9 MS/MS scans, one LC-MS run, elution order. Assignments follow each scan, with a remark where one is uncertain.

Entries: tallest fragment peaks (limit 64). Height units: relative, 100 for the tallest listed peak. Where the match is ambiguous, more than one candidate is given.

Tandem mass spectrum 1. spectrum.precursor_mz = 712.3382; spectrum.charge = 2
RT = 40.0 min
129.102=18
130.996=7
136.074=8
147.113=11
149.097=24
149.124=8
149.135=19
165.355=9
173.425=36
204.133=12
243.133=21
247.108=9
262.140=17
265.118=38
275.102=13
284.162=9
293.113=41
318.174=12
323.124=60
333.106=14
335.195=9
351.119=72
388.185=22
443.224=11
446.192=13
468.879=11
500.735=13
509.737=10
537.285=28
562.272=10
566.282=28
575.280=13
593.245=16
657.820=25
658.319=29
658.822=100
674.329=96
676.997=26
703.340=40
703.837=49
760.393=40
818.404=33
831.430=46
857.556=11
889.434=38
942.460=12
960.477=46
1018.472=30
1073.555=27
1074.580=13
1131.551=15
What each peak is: none
Putative IDs: none found

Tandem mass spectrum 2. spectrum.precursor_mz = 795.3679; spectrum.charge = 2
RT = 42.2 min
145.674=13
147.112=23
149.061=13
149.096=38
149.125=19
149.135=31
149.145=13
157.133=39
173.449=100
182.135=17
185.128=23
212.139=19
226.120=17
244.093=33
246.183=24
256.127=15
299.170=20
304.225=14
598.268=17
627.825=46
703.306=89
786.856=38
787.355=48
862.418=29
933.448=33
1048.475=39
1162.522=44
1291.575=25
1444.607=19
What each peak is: y1 147.112, y2 246.183, y7 862.418, y8 933.448, y9 1048.475, y10 1162.522, y11 1291.575, y12^2 703.306, b2 185.128, b3 299.170, a2 157.133, precursor-NH3^2 786.856, internal NE 244.093, precursor-NH3^2 isotope 787.355
Putative IDs:
1. ALNENDAADDK(cm)EVK [moderate]

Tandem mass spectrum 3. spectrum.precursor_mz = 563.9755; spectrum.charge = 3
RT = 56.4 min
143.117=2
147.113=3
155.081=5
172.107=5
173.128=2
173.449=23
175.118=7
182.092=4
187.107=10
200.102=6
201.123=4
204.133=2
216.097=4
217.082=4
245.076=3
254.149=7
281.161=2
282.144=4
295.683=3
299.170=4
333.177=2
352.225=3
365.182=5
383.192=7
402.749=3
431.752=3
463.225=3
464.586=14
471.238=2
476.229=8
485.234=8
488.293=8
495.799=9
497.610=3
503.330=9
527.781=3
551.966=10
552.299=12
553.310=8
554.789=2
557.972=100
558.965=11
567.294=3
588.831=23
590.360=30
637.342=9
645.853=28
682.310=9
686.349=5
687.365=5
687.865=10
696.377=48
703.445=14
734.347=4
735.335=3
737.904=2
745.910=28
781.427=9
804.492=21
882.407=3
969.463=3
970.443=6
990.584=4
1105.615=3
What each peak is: y1 175.118, y4 503.330, y5 590.360, y5^2 295.683, y6 703.445, y6^2 352.225, y7 804.492, y7^2 402.749, y8 990.584, y8^2 495.799, y9 1105.615, y9^2 553.310, y10^2 588.831, y11^2 645.853, y12^2 696.377, y12^3 464.586, y13^2 745.910, y13^3 497.610, y14^2 781.427, b2 200.102, b3 299.170, y11-NH3^2 637.342, y12-H2O^2 687.365, y12-NH3^2 687.865, b2-H2O 182.092, b3-H2O 281.161, b3-NH3 282.144, b4-NH3 383.192, b7-H2O 682.310, b9-H2O 969.463, b9-NH3 970.443, b9-H2O^2 485.234, a2 172.107, precursor-H2O^3 557.972, internal VT-CO 173.128, internal VT 201.123, internal TN 216.097
Putative IDs:
1. QAVTNADK(cm)TISSIKR [moderate]

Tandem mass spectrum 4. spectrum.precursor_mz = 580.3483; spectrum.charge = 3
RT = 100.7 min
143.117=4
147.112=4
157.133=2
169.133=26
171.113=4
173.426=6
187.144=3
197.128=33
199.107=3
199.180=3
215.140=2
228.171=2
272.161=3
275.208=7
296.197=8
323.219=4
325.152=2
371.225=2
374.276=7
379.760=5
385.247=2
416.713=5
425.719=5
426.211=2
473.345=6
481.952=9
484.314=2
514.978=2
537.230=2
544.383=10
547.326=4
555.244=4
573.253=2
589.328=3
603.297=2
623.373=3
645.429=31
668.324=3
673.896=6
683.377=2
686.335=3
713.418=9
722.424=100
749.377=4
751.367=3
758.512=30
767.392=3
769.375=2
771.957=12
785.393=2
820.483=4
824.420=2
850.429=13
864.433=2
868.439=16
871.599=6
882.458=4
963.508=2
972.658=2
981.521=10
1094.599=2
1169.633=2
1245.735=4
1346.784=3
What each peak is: y1 147.112, y2 275.208, y3 374.276, y4 473.345, y5 544.383, y6 645.429, y6^2 323.219, y7 758.512, y7^2 379.760, y8 871.599, y12 1245.735, y12^2 623.373, y13 1346.784, y13^2 673.896, y14^2 722.424, y14^3 481.952, y15^2 771.957, y15^3 514.978, y16^2 820.483, y16^3 547.326, b2 197.128, b3 296.197, b8 767.392, b9 868.439, b10 981.521, b11 1094.599, y14-H2O^2 713.418, b8-H2O 749.377, b9-H2O 850.429, b10-H2O 963.508, a2 169.133, internal AV-CO 143.117, internal AV 171.113, internal TI-CO 187.144, internal PT 199.107, internal TI 215.140, internal VK 228.171, internal TAV 272.161, internal LTAV 385.247, internal PTGS(fo)TT 573.253
Putative IDs:
1. VPVPTGS(fo)TTILTAVVKK [moderate]
2. VPVPTGST(fo)TILTAVVKK [very weak]
Localization is not certain.

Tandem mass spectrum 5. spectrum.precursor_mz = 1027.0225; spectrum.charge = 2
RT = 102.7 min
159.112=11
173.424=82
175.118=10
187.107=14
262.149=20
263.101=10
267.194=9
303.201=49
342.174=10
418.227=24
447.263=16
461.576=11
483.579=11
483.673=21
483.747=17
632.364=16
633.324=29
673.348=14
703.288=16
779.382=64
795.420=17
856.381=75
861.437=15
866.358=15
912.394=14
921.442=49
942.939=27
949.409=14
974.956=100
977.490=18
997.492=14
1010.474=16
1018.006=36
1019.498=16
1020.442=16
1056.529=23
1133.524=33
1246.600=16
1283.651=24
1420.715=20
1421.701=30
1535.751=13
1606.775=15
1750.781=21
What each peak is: y3 303.201, y4 418.227, y6 632.364, y7 795.420, y9 1056.529, y11 1283.651, y12 1420.715, y13 1535.751, y14 1606.775, b3 447.263, b5 633.324, b8 997.492, b11 1421.701, a1 159.112, precursor-H2O^2 1018.006, internal NIN 342.174
Putative IDs:
1. K(cm)FIADHNINFYTIDGVK [moderate]

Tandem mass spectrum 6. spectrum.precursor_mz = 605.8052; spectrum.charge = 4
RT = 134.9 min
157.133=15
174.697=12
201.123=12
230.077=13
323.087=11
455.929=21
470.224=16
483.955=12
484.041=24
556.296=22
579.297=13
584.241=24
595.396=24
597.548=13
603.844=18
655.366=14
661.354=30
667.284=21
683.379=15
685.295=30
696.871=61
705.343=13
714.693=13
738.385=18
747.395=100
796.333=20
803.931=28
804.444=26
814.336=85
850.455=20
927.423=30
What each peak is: y7 850.455, y10^2 603.844, y11^2 661.354, y12^2 696.871, y13^2 747.395, y14^2 803.931, b5 584.241, b6 685.295, b7 814.336, b8 927.423, y13-H2O^2 738.385, b6-H2O 667.284, b7-H2O 796.333
Putative IDs:
1. (fo)-GVHFDTELTADDLKELADKFK [very weak]

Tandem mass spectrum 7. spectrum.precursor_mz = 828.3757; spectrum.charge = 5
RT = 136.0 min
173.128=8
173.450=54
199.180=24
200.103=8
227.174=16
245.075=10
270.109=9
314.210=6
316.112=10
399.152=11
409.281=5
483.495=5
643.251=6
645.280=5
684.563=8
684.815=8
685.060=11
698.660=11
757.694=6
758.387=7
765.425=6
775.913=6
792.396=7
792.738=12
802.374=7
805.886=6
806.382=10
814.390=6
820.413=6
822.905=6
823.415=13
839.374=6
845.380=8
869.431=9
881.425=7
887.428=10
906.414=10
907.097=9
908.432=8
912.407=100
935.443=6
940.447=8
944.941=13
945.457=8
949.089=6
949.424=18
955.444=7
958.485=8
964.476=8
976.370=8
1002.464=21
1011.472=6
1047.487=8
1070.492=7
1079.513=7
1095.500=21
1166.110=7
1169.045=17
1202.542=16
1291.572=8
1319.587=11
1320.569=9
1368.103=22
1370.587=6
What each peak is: y7 765.425, y13^2 822.905, y15^2 944.941, y16^2 1002.464, y17^2 1095.500, y18^2 1169.045, y21^2 1319.587, y22^2 1368.103, y22^3 912.407, b2 227.174, b3 314.210, b7 758.387, b8 887.428, b9 958.485, b11 1202.542, y13-NH3^2 814.390, b4-H2O 409.281, b8-H2O 869.431, b9-H2O 940.447, a2 199.180, internal AQ 200.103, internal DE 245.075, internal PGD 270.109, internal DEA 316.112, internal PGDE 399.152
Putative IDs:
1. LISITDDEAEDAQPGDEFWDEDQDRWFFFQASGKK picked at isotope +2 [strong]
Calculated mass: 4134.8395 Da | Matched intensity: 51% | Organism: [Clostridium] asparagiforme | Order not fixed by the main ion series: I4-D7, E10-D11, A12-Q13, G15-E17, E21-D22, Q23-F28, F29-K35

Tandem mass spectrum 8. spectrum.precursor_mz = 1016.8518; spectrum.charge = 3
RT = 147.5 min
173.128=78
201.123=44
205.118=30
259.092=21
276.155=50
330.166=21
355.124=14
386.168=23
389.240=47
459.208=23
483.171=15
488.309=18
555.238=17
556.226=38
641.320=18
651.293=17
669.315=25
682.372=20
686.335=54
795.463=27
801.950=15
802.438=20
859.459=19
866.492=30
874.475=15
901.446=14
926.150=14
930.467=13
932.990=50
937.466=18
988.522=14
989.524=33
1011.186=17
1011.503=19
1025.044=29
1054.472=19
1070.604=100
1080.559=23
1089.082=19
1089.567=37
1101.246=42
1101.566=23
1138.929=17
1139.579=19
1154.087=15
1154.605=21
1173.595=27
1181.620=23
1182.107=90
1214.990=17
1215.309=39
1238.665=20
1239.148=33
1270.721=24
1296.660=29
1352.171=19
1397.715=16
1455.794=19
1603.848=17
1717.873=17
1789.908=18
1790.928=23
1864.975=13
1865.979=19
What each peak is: none
Putative IDs: unknown

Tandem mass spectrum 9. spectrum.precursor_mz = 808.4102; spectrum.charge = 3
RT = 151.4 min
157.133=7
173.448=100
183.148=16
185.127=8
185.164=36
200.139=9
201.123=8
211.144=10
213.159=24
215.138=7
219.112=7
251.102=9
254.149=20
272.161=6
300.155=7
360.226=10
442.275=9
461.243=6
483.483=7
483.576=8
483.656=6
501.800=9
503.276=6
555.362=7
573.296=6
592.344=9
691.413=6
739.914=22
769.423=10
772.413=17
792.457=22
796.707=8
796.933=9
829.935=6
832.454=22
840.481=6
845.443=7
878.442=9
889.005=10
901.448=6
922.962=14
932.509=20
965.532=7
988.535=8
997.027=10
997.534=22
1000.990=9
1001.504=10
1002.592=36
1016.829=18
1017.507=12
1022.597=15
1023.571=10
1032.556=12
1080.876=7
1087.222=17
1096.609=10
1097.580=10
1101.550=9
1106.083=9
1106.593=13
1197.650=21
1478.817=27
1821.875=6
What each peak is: y5 592.344, y6 691.413, y7 792.457, y9 1002.592, y9^2 501.800, y16^2 829.935, a2 251.102
Putative IDs:
1. DYGTIDVALDGDNAPITVANFLK picked at isotope +1 [weak]

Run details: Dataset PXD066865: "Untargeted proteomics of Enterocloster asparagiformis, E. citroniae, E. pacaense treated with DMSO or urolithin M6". Conditions of this sample: material: cell lysate; treatment: vehicle (DMSO); time: 4 h. Protease for the digest: trypsin. MS instrument: Orbitrap Fusion.